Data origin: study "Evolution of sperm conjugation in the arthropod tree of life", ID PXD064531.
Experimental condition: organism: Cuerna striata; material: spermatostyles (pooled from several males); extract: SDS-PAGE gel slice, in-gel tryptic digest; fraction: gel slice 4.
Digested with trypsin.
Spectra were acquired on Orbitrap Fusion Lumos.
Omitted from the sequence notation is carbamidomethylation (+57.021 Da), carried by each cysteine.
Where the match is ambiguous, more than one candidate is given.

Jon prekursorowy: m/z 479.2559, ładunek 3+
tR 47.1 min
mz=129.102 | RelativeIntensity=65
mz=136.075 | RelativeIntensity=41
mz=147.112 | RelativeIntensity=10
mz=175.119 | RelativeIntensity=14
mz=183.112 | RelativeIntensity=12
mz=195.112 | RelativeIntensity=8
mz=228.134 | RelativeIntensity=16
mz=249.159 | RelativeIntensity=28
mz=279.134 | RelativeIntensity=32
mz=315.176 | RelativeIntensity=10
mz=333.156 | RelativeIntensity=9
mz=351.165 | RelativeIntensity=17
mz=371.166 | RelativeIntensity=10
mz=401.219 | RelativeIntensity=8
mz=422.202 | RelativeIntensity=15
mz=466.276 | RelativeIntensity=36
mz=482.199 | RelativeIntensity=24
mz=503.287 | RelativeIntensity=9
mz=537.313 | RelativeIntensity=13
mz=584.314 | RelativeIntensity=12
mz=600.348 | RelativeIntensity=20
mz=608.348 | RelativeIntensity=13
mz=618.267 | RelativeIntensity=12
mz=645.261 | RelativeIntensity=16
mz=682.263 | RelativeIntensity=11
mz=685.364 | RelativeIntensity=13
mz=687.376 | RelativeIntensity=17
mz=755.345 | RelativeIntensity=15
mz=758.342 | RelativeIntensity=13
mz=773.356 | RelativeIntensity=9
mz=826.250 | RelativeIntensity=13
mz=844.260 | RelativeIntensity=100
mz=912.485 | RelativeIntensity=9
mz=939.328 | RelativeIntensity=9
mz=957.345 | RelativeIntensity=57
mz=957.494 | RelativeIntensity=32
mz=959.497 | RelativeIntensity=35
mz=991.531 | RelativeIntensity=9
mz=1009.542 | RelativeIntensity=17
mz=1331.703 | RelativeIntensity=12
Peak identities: y1 +R (175.119); y5 (503.287); y6 +P (600.348); y7 +S (687.376); y9 +PQ (912.485); y10 +P (1009.542); y10-H2O (991.531); b2-H2O (183.112)
Peptide: LSEPPPQSPTVAGR
P(correct): 90%
PTMs: none
Elemental formula: C62H102N18O21
Precursor mass error: -0.6 ppm
Explained intensity: 13%
Bond coverage: 6 of 13
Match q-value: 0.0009
Protein: 15-hydroxyprostaglandin dehydrogenase (g.22184, A0A1B6EI92)
Order not shown by the fragments: L1-P4, P6-Q7, T10-G13